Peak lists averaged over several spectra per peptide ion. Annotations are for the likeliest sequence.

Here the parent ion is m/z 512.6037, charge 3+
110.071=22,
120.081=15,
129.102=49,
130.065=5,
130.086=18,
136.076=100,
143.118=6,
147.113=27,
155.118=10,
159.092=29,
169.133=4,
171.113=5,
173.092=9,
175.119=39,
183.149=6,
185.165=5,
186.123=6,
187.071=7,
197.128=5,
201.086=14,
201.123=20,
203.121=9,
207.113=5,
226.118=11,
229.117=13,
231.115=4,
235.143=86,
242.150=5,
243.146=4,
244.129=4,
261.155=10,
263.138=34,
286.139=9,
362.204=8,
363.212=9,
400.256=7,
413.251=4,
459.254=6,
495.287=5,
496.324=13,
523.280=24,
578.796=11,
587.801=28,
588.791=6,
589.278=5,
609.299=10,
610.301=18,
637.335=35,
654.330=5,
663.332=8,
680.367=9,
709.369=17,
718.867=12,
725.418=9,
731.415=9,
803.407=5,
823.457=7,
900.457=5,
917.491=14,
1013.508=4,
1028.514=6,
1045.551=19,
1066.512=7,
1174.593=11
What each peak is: {"y1 +K": 147.11, "y2 +N": 261.16, "y6": 731.42, "y7 +W": 917.49, "y7²⁺": 459.25, "y9 +GA": 1045.55, "y9²⁺": 523.28, "y11²⁺ +VE": 637.34, "y12²⁺ +Y": 718.87, "b2 +VY": 263.14, "b3 +V": 362.20, "b10": 1174.59, "b10²⁺": 587.80, "y1-H2O": 129.10, "y1-NH3": 130.09, "y2-H2O": 243.15, "y2-NH3": 244.13, "y3-NH3²⁺": 173.09, "b10-H2O²⁺": 578.80, "a2": 235.14, "internal EG": 187.07, "internal VT": 201.12, "internal VE": 229.12, "internal VEG": 286.14, "Imm-Y": 136.08, "Imm-W": 159.09}
Candidate sequences:
- VYVEGAWNRVTNK, firm, 99%
Mods: none | Formula: C69H106N20O20 | Intensity explained: 64% | Bonds covered: 9 of 12 | Protein match: Protease 7 (ompT, P09169) | Position in protein: 267-279

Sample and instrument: Organism of origin: Escherichia coli. Fragmentation technique: HCD.